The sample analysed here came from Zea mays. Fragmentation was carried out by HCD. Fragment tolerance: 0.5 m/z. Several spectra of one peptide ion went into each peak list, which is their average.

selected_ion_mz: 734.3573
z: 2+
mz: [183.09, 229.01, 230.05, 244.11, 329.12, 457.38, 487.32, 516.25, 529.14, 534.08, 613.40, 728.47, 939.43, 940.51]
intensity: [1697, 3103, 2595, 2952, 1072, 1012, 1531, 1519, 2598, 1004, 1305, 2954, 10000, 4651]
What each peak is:
728.47: y8
939.43: y11 +GGP
229.01: b2 +(ac)-AD
529.14: b6
613.40: y7-H2O
940.51: y11 M+1
Proposed peptide: (ac)-ADGGGEGGPPAASAALK
Posterior probability: 60%